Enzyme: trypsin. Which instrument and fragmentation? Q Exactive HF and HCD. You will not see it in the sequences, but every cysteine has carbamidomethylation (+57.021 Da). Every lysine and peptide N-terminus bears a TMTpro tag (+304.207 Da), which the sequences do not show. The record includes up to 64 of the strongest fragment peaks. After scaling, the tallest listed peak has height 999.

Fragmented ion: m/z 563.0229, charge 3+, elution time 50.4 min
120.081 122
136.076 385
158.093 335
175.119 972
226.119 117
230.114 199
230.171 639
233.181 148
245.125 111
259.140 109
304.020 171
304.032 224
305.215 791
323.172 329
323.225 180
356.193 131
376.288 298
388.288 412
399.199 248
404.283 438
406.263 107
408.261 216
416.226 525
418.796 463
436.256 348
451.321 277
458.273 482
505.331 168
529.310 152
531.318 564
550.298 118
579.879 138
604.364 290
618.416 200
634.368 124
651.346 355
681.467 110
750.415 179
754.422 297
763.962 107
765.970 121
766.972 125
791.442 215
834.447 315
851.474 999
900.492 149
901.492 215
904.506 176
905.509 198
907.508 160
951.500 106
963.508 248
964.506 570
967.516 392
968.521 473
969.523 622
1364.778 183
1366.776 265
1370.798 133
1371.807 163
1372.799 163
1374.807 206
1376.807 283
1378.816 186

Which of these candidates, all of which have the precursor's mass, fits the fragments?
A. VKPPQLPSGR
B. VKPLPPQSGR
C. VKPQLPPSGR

A.

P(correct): 99%
Annotation: 158.093 [y(1)-NH3]; 175.119 [y(1)]; 305.215 [whole tag]; 323.172 [int. PPQ]; 376.288 [a(1)]; 399.199 [y(4)-NH3]; 404.283 [b(1)]; 416.226 [y(4)]; 418.796 [b(2)++]; 436.256 [int. PPQL]; 529.310 [y(5)]; 579.879 [b(5)++]; 754.422 [y(7)]; 834.447 [y(8)-NH3]; 851.474 [y(8)]